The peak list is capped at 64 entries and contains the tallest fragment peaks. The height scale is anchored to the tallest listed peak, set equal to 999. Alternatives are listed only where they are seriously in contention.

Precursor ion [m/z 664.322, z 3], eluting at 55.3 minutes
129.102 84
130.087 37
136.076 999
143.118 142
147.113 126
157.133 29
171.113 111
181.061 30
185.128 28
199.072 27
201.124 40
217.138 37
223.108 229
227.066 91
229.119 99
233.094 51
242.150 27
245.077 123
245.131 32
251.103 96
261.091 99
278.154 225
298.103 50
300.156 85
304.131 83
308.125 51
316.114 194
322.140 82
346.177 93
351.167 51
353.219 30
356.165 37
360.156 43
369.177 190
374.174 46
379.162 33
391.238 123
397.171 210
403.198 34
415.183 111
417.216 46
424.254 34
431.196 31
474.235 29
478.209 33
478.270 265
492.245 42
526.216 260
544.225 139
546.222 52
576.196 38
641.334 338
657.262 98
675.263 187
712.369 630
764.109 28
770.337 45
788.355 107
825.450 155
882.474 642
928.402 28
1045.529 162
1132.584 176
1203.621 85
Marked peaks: 147.11 is y1 +K, 278.15 is y2 +M, 391.24 is y3 +L, 478.27 is y4 +S, 641.33 is y5 +Y, 712.37 is y6 +A, 825.45 is y7 +L, 882.47 is y8 +G, 1045.53 is y9 +Y, 1132.58 is y10 +S, 1203.62 is y11 +A, 245.08 is b2 +ED, 316.11 is b3 +A, 415.18 is b4 +V, 544.23 is b5 +E, 675.26 is b6 +M, 788.36 is b7 +L, 129.10 is y1-H2O, 130.09 is y1-NH3, 227.07 is b2-H2O, 298.10 is b3-H2O, 397.17 is b4-H2O, 526.22 is b5-H2O, 657.26 is b6-H2O, 770.34 is b7-H2O, 928.40 is b9-H2O, 143.12 is internal AV-CO, 157.13 is internal LA-CO, 171.11 is internal AV, 185.13 is internal LA, 201.12 is internal SL, 217.14 is internal ML-CO, 223.11 is internal SY-CO, 229.12 is internal VE, 233.09 is internal EM-CO, 242.15 is internal GLA, 245.13 is internal ML, 251.10 is internal SY, 261.09 is internal EM, 300.16 is internal AVE, 304.13 is internal ASY-H2O, 308.13 is internal SYG, 322.14 is internal ASY, 356.17 is internal EML-H2O, 360.16 is internal VEM, 374.17 is internal EML, 379.16 is internal ASYG, 403.20 is internal MLAS, 431.20 is internal AVEM, 136.08 is imm Y
First choice: EDAVEMLASYGLAYSLMK
Confidence in the match: very strong, 99%
Mods: none; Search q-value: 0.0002; Measured neutral mass: 1989.944 Da; Order taken from the database: E1-D2

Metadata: The biological source of the sample is Homo sapiens. Recorded for this sample: material: lens fiber cells; extract: urea-insoluble fraction. Cleaved with trypsin. Instrument = Q Exactive; fragmentation = HCD.